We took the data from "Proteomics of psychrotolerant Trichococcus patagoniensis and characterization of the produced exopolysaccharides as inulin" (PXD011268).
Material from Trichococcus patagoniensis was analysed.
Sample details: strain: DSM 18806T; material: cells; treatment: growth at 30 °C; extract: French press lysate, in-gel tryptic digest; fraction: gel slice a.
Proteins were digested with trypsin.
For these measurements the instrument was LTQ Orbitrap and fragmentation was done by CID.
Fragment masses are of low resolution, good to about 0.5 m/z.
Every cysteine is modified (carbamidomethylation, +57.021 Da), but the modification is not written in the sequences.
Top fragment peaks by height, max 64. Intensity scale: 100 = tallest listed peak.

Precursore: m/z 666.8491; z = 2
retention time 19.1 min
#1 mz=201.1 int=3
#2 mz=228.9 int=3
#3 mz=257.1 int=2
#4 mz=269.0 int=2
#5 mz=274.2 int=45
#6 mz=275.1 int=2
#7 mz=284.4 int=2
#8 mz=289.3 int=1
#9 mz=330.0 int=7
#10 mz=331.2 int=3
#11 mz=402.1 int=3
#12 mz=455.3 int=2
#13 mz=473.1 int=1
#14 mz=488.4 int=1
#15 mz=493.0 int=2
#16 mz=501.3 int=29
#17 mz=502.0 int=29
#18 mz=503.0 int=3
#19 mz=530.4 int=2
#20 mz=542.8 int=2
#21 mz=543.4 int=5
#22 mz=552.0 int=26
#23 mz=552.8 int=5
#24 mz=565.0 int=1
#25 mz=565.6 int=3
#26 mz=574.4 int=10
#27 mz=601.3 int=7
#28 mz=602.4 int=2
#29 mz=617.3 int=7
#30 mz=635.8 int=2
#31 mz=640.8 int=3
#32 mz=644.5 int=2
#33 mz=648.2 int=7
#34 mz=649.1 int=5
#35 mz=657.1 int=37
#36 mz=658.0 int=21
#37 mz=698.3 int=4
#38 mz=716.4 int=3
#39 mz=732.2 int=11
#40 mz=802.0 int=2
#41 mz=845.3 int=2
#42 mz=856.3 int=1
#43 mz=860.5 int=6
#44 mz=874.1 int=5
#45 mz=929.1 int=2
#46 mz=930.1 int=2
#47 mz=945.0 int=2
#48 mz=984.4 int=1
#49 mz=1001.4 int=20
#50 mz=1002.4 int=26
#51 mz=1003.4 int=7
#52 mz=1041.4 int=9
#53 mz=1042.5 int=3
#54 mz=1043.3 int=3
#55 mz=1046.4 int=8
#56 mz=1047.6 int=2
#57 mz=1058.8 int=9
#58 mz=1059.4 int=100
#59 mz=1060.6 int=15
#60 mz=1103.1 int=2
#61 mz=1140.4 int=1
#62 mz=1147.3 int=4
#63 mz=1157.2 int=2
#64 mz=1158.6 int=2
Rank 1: GKTWKDEVDVR
Match confidence: 0.99
Could also be: n/a
Chemical formula: C58H93N17O19
Monoisotopic mass: 1331.6834 Da
Precursor mass error: +0.2 ppm
Matched intensity: 43%
Cleavages seen: 8 of 10
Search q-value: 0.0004
Protein match: Formate acetyltransferase (C8U37_10827, A0A2T5IKY9)
Taxon: Trichococcus patagoniensis
Precursor neutral mass: 1331.684 Da
Peak annotations:
m/z 1059.4: b9+
m/z 274.2: y2+
m/z 1060.6: b9+ iso1
m/z 732.2: y6+
m/z 574.4: y9++
m/z 1041.4: b9-H2O+
m/z 1046.4: y8+
m/z 617.3: y5+
m/z 601.3: b5+
m/z 860.5: y7+
m/z 698.3: b6-H2O+
m/z 716.4: b6+
m/z 1158.6: b10+
m/z 845.3: b7+
m/z 602.4: b5+ iso1